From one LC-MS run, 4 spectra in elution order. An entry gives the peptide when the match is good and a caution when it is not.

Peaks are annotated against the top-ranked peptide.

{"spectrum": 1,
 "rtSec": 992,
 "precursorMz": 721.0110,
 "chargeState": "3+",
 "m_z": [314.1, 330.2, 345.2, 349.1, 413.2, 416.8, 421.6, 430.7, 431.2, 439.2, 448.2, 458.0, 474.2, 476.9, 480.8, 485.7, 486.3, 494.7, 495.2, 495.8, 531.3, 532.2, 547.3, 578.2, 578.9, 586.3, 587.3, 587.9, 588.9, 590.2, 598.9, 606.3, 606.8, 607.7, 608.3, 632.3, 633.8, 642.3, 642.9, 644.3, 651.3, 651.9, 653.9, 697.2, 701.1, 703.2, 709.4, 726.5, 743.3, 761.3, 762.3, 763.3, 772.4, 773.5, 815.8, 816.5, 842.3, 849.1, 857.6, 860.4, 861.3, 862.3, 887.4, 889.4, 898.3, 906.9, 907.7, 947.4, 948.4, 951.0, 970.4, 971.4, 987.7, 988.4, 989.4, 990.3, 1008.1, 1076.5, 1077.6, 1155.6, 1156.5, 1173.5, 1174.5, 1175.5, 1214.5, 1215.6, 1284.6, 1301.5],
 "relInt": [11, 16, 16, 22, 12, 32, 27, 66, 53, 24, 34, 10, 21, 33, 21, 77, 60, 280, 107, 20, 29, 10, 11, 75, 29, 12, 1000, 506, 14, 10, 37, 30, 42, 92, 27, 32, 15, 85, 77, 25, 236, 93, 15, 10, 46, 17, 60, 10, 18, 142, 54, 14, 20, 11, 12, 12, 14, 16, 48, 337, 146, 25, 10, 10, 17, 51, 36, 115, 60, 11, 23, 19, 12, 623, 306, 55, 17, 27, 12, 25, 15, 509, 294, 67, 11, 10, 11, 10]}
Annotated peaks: {"587.3": "y11++", "988.4": "b9", "1173.5": "y11", "860.4": "y8 or b8", "989.4": "b9 isotope", "1174.5": "y11 isotope", "494.7": "b9++", "651.3": "b12++ or y12++", "761.3": "b7", "947.4": "y9", "607.7": "b11++", "642.3": "b12-H2O++ or y12-H2O++", "578.2": "y11-H2O++", "948.4": "y9 isotope", "762.3": "b7 isotope", "906.9": "b17++", "857.6": "b16++", "448.2": "y4", "632.3": "b6", "531.3": "b5", "1076.5": "y10", "970.4": "b9-H2O", "349.1": "y3", "474.2": "y9++", "1077.6": "y10 isotope", "1214.5": "b11", "532.2": "b5 isotope"}
Suggested sequence: TDKGETEVQPESPDTVVSDK
How sure: confident
Cleavages seen: 8 of 19
Neutral mass: 2160.011 Da
Order taken from the database: T1-E5, V8-Q9, S12-V16, S18-K20

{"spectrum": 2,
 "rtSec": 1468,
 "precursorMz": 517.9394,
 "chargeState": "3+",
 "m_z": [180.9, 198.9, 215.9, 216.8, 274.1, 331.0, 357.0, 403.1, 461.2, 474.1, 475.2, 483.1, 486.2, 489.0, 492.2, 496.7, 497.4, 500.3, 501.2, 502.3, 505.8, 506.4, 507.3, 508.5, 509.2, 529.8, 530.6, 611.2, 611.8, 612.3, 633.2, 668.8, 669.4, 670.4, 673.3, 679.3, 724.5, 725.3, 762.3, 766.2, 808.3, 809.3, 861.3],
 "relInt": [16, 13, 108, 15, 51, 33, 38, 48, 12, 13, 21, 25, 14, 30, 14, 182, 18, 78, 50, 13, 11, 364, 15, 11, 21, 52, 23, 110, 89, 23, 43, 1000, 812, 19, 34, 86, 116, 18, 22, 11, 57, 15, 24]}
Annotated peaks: {"668.8": "y12++", "611.2": "y11++", "215.9": "b2", "529.8": "y10++", "673.3": "y6", "331.0": "b3", "489.0": "y13+++", "861.3": "b8-H2O"}
Suggested sequence: SQDYSNAIVEAVKK
How sure: probable
Cleavages seen: 5 of 13
Neutral mass: 1550.796 Da
Order taken from the database: S5-I8, V9-K14

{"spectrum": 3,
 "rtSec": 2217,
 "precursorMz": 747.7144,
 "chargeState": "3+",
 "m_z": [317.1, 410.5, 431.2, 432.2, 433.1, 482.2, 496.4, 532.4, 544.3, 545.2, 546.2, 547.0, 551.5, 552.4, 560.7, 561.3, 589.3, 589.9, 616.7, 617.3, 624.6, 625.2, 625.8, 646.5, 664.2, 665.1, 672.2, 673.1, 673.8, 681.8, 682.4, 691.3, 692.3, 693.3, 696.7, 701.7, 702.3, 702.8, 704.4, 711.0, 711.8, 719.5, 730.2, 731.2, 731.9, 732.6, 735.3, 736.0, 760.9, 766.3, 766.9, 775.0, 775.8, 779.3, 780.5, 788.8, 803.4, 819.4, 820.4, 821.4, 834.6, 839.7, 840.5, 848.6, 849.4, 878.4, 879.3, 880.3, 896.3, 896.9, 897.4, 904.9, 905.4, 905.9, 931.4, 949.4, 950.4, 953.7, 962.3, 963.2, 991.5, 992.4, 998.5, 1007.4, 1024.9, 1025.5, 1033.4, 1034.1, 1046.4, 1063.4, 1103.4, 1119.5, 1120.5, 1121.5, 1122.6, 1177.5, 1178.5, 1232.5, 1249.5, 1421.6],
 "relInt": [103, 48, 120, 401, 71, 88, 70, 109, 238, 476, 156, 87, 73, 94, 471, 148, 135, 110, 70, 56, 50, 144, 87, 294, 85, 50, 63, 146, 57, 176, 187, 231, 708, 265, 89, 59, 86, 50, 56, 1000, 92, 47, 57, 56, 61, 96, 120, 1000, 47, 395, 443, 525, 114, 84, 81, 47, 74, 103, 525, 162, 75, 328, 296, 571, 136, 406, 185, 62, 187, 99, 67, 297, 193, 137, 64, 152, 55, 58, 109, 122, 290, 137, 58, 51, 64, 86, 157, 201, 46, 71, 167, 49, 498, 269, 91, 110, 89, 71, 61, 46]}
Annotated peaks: -
Suggested sequence: none found
Neutral mass: 2240.121 Da

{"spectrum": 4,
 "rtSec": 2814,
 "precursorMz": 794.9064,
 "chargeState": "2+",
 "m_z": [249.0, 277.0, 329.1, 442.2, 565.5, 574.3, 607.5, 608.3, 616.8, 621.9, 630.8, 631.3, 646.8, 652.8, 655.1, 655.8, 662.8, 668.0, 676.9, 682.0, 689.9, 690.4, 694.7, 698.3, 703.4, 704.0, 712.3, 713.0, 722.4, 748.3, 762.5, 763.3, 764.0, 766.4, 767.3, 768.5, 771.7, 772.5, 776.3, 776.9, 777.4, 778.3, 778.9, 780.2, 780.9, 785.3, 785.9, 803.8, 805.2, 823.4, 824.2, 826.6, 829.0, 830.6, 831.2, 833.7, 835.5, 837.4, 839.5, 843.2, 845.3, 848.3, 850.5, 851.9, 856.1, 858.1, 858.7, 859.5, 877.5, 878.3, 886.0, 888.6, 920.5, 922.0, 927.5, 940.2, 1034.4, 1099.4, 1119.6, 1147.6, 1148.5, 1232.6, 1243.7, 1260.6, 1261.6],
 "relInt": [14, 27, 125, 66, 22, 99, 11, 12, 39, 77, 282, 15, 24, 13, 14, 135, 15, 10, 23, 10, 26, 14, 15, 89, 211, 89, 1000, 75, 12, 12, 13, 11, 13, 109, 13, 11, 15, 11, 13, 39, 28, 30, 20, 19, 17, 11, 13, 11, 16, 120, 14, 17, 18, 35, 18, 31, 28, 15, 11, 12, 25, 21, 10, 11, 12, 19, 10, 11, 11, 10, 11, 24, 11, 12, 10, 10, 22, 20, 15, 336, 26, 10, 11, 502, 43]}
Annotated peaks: {"712.3": "b13++", "1260.6": "b12", "1147.6": "b11", "630.8": "b12++", "703.4": "b13-H2O++", "329.1": "y2", "823.4": "b8", "766.4": "y6", "574.3": "b11++", "1261.6": "b12 isotope", "616.8": "y10++", "1148.5": "b11 isotope", "1034.4": "b10", "824.2": "b8 isotope", "767.3": "y6 isotope"}
Suggested sequence: ADAVLHDTPNILYF
How sure: confident
Cleavages seen: 6 of 13
Neutral mass: 1587.798 Da
Order taken from the database: A1-V4, L5-T8, P9-N10

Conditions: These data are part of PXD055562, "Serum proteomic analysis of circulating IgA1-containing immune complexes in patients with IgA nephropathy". Sample details: organism: Homo sapiens; material: blood serum; extract: polymeric IgA1 fraction. The protein sample was treated with trypsin for digestion. The measurements were made on LTQ Orbitrap Velos. Low-resolution MS/MS; allow 0.5 m/z on fragment masses.